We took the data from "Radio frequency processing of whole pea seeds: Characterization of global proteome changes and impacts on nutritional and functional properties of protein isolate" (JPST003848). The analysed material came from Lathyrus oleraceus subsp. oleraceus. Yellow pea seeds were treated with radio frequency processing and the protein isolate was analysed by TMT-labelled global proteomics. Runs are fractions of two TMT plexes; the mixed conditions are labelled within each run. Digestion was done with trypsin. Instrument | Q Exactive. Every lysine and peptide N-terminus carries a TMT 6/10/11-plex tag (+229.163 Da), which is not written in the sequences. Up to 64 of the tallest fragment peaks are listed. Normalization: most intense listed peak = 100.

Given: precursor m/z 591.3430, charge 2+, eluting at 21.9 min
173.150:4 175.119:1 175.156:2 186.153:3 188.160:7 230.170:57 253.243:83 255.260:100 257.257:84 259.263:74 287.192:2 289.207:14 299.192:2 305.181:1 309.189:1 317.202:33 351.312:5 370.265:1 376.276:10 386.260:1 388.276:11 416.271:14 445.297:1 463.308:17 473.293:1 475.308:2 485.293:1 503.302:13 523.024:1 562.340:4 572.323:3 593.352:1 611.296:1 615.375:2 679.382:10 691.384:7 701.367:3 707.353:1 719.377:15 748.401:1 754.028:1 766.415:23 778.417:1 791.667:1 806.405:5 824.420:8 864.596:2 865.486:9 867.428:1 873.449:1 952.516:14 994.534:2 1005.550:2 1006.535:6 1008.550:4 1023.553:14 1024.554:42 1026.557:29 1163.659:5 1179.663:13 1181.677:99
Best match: SVSSESK (highly likely)
PTMs: only the fixed ones
Calculated monoisotopic mass: 1180.6705 Da
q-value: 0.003
Measured neutral mass: 1180.671 Da
Order not fixed by the main ion series: S4-E5
Annotation:
| m/z | ion |
|---|---|
| 1181.677 | prec |
| 230.170 | tag ion |
| 317.202 | b_1 |
| 766.415 | y_5 |
| 463.308 | y_2 |
| 719.377 | b_5 |
| 416.271 | b_2 |
| 289.207 | a_1 |
| 503.302 | b_3 |
| 388.276 | a_2 |
| 376.276 | y_1 |
| 679.382 | y_4 |
| 865.486 | y_6 |
| 691.384 | a_5 |
| 806.405 | b_6 |
| 572.323 | b_4-H2O |
| 701.367 | b_5-H2O |
| 475.308 | a_3 |
| 445.297 | y_2-H2O |
| 748.401 | y_5-H2O |
| 485.293 | b_3-H2O |
| 778.417 | a_6 |